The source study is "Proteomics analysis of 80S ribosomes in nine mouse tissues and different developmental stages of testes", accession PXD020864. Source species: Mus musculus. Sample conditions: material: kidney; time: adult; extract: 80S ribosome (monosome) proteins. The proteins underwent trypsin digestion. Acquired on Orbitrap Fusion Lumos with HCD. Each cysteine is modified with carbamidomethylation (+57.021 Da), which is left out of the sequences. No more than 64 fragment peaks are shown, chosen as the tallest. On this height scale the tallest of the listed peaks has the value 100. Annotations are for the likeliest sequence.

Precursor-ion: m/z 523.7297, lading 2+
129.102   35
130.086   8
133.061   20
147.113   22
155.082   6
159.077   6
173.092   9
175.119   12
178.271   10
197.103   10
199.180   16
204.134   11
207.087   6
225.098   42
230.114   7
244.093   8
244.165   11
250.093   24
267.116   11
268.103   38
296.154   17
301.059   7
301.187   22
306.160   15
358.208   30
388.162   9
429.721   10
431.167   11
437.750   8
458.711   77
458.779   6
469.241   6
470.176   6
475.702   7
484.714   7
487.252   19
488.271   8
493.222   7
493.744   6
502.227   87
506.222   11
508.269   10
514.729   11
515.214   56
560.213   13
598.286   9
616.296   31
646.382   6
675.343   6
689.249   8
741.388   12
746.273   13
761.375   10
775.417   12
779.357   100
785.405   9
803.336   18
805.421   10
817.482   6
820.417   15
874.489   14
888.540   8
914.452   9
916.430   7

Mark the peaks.
147.113 y1 +K, 204.134 y2 +G, 301.187 y3 +P, 358.208 y4 +G, 487.252 y5 +E, 616.296 y6 +E, 779.357 y7 +Y, 458.711 y8²⁺ +H, 268.103 b2 +[Carbamyl]-SH, 431.167 b3 +Y, 560.213 b4 +E, 689.249 b5 +E, 746.273 b6 +G, 129.102 y1-H2O, 130.086 y1-NH3, 469.241 y5-H2O, 598.286 y6-H2O, 250.093 b2-H2O, 514.729 p-H2O²⁺, 515.214 p-NH3²⁺, 155.082 int. GP

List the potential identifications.
[Carbamyl]-SHYEEGPGK - 90%